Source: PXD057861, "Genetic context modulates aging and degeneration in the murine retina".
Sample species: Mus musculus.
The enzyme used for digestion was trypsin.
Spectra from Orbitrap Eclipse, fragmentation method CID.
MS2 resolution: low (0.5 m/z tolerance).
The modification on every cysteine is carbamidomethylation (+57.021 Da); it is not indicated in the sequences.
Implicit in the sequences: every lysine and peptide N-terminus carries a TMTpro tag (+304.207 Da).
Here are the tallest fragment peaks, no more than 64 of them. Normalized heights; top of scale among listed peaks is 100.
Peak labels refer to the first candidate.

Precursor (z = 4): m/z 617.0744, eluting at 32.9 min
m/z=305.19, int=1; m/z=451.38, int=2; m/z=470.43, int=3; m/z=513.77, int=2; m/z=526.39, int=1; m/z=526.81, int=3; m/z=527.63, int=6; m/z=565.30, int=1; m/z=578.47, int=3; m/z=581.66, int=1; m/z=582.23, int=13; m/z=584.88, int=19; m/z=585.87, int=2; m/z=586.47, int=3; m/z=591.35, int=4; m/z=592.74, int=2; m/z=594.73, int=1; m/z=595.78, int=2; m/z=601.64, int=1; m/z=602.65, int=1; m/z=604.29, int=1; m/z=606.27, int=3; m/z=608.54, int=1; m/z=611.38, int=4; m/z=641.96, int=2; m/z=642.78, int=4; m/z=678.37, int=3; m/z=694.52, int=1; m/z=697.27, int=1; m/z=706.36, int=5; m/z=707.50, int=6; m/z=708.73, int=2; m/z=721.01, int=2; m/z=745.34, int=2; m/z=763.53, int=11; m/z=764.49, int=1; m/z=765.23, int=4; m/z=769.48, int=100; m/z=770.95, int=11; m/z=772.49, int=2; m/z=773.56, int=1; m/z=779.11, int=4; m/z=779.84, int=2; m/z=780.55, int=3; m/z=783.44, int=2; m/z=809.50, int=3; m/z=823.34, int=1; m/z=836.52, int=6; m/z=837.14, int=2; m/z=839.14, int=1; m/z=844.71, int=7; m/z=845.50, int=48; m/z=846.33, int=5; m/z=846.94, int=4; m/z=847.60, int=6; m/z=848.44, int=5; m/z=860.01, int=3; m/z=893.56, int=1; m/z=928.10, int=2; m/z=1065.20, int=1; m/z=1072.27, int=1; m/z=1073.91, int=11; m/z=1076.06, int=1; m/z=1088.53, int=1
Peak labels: b5-H2O^2+ = 582.23 | b8^2+ = 763.53 | y9^2+ = 707.50 | b7^2+ = 706.36 | y8^2+ = 642.78 | b5^2+ = 591.35 | y2 = 611.38 | a2 = 780.55 | y4 = 783.44 | b6^2+ = 641.96 | y1 = 451.38 | b11^2+ = 928.10
Top candidate: AKEDETEDRGDCK (secure, 99%)
Modified residues: only the fixed ones; Molecular formula: C83[13C]21H172N22[15N]6O37S; Explained intensity: 16%; Bonds covered: 8 of 12; Residues whose order the peaks leave open: A1-D4, G10-D11